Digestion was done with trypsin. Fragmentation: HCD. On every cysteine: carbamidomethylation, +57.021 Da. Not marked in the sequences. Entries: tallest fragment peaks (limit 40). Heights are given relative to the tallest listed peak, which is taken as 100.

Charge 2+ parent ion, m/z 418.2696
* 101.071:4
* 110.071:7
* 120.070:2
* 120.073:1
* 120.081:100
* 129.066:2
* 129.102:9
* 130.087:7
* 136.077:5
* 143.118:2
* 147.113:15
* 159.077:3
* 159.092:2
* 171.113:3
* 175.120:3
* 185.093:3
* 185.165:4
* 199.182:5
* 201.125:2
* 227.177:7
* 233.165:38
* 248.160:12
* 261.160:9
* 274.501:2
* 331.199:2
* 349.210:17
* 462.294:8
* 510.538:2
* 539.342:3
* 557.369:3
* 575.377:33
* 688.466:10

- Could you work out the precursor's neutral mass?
  Applying (m/z − 1.00728) × 2 yields 834.525 Da.

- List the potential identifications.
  {"FLLLTTK": "confident"}

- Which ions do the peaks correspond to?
  y1 = 147.113, y2 = 248.160, y3 = 349.210, y4 = 462.294, y5 = 575.377, y6 = 688.466, b2 = 261.160, y1-H2O = 129.102, y1-NH3 = 130.087, y3-H2O = 331.199, y5-H2O = 557.369, a2 = 233.165, int LL-CO = 199.182, int LL = 227.177, imm F = 120.081

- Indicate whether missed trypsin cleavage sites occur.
  The peptide contains none.

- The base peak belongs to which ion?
  The peak at m/z 120.081 is imm F: the immonium ion of phenylalanine.

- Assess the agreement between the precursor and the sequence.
  The theoretical m/z is 418.2680, which gives an error of +3.8 ppm.